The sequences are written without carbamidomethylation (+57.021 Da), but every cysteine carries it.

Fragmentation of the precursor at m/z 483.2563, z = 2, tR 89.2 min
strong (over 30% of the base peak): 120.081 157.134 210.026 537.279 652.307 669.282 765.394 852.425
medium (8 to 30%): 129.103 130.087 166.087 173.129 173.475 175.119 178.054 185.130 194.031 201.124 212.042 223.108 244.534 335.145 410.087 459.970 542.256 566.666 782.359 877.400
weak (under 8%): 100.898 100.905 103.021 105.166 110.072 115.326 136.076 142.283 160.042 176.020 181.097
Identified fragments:
175.12 y1+
537.28 y4+
652.31 y5+
765.39 y6+
852.43 y7+
201.12 b2+
173.13 a2+
120.08 immonium F
Candidate: ISLDFNTR
Chance of being right: 0.99
Runners-up: none
Elemental formula: C42H68N12O14 | Monoisotopic mass: 964.4978 Da | Cleavages seen: 5 of 7 | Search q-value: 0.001 | Source protein: Diacylglycerol kinase kappa (DGKK, Q5KSL6) | Residues: 870-877 | Organism: Homo sapiens | Precursor neutral mass: 964.498 Da

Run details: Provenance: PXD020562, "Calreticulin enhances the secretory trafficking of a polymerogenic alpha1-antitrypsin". Biological source: Homo sapiens. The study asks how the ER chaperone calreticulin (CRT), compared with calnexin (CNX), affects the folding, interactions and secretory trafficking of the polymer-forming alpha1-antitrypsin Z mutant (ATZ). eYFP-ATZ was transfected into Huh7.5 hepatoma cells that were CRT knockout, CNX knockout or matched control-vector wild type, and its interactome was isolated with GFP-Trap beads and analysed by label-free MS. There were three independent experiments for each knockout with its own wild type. Enzymatic digestion was performed using trypsin. These are HCD spectra.